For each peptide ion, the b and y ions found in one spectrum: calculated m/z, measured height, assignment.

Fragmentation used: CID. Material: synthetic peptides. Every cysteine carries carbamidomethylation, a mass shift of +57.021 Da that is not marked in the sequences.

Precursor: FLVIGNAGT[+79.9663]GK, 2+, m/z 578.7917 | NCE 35
204.134: I = 2 y2
261.160: I = 56 b2
314.129: I = 2 y6²⁺
342.639: I = 2 y7²⁺
360.228: I = 45 b3
385.148: I = 33 y3
399.181: I = 4 y8²⁺
442.170: I = 10 y4
448.716: I = 15 y9²⁺
473.312: I = 21 b4
505.258: I = 6 y10²⁺
513.207: I = 9 y5
530.334: I = 100 b5
627.250: I = 16 y6
644.377: I = 4 b6
684.271: I = 75 y7
715.414: I = 17 b7
772.435: I = 16 b8
797.355: I = 68 y8
896.424: I = 64 y9
953.449: I = 2 b9
1009.508: I = 5 y10
1010.471: I = 4 b10

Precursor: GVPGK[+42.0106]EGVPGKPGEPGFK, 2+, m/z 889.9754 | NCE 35
448.255: I = 9 y4
481.277: I = 1 b5
610.320: I = 8 b6
667.341: I = 2 b7
731.372: I = 13 y7
743.388: I = 1 b16²⁺
766.409: I = 16 b8
811.930: I = 100 y16²⁺
816.923: I = 1 b17²⁺
859.467: I = 1 y8
916.489: I = 1 y9
1013.541: I = 46 y10
1048.579: I = 2 b11
1112.610: I = 2 y11
1169.631: I = 7 y12
1298.674: I = 4 y13
1331.695: I = 6 b14

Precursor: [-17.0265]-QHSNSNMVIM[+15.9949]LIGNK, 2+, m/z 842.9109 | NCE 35
249.098: I = 9 b2
261.156: I = 3 y2
318.177: I = 55 y3
336.130: I = 14 b3
391.648: I = 1 b7²⁺
402.736: I = 2 y7²⁺
431.261: I = 28 y4
441.182: I = 2 b8²⁺
450.173: I = 15 b4
452.270: I = 2 y8²⁺
497.724: I = 3 b9²⁺
537.205: I = 20 b5
544.345: I = 29 y5
571.242: I = 3 b10²⁺
618.328: I = 6 y11²⁺
627.784: I = 23 b11²⁺
651.248: I = 33 b6
675.349: I = 4 y12²⁺
684.326: I = 1 b12²⁺
691.381: I = 68 y6
712.837: I = 7 b13²⁺
718.865: I = 5 y13²⁺
769.858: I = 7 b14²⁺
782.289: I = 70 b7
787.395: I = 11 y14²⁺
804.465: I = 100 y7
881.357: I = 69 b8
903.533: I = 50 y8
994.441: I = 60 b9
1034.574: I = 29 y9
1141.476: I = 29 b10
1148.617: I = 29 y10
1235.649: I = 26 y11
1254.561: I = 29 b11
1349.692: I = 13 y12
1367.645: I = 71 b12
1424.666: I = 7 b13
1436.724: I = 15 y13
1538.709: I = 6 b14

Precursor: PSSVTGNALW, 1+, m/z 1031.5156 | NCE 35
371.193: I = 4 b4
472.240: I = 10 b5
529.262: I = 5 b6
560.283: I = 3 y5
643.305: I = 28 b7
661.330: I = 41 y6
714.342: I = 47 b8
760.399: I = 5 y7
827.426: I = 100 b9
847.431: I = 34 y8
934.463: I = 1 y9

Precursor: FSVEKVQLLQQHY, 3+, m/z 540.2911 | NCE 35
182.081: I = 1 y1
235.108: I = 14 b2
319.140: I = 1 y2
344.674: I = 3 y5²⁺
401.216: I = 3 y6²⁺
409.724: I = 1 b7²⁺
447.199: I = 4 y3
463.219: I = 3 b4
465.246: I = 3 y7²⁺
466.266: I = 7 b8²⁺
514.780: I = 4 y8²⁺
522.808: I = 8 b9²⁺
575.257: I = 12 y4
578.827: I = 6 y9²⁺
586.837: I = 1 b10²⁺
643.349: I = 26 y10²⁺
650.867: I = 1 b11²⁺
688.341: I = 11 y5
690.382: I = 3 b6
692.883: I = 100 y11²⁺
719.396: I = 7 b12²⁺
736.399: I = 71 y12²⁺
801.425: I = 6 y6
818.441: I = 3 b7
931.525: I = 6 b8

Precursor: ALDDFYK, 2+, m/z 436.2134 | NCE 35
185.128: I = 24 b2
300.155: I = 3 b3
310.176: I = 1 y2
400.695: I = 3 y6²⁺
457.245: I = 2 y3
572.271: I = 6 y4
687.298: I = 100 y5
725.314: I = 2 b6
800.383: I = 3 y6